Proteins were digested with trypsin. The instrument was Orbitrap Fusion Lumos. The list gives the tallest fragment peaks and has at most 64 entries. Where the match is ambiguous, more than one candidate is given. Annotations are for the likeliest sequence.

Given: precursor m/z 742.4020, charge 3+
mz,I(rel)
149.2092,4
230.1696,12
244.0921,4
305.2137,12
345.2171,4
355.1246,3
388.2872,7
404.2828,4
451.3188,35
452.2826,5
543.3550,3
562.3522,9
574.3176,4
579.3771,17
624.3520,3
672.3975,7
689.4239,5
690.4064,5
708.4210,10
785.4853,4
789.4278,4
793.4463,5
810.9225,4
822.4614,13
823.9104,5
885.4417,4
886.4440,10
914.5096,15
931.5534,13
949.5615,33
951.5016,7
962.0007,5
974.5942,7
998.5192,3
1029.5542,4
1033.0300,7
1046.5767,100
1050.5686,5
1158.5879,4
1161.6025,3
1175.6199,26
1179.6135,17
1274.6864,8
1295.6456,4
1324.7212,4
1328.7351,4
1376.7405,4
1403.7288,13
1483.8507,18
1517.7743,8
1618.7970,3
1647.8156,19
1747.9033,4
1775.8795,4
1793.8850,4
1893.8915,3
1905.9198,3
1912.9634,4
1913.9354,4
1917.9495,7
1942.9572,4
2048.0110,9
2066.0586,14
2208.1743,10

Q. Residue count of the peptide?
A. Length: 13 residues.

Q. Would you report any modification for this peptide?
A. Yes, it is modified: a TMTpro tag on the N-terminus, deamidation on N6 and a TMTpro tag on K13.

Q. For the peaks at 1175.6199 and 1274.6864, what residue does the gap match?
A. Observed 99.0665, residue mass 99.0684, matched to valine (V).

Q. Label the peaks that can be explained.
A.
451.3188,y1 +K(tmtpro)
579.3771,y2 +Q
708.4210,y3 +E
822.4614,y4 +N
951.5016,y5 +E
1050.5686,y6 +V
1179.6135,y7 +E
404.2828,b1 +(tmtpro)-V
689.4239,b3 +RE
345.2171,b3^2+
931.5534,b5 +LE
1046.5767,b6 +N(deam)
1175.6199,b7 +E
1274.6864,b8 +V
1403.7288,b9 +E
1517.7743,b10 +N
823.9104,b11^2+ +E
562.3522,y2-NH3
690.4064,y3-H2O
1161.6025,y7-H2O
543.3550,b2-NH3
672.3975,b3-NH3
785.4853,b4-NH3
1029.5542,b6-NH3
1158.5879,b7-NH3
244.0921,EN internal
305.2137,tag ion

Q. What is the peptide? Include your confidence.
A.
* (tmtpro)-VRELEN(deam)EVENEQK(tmtpro)	0.99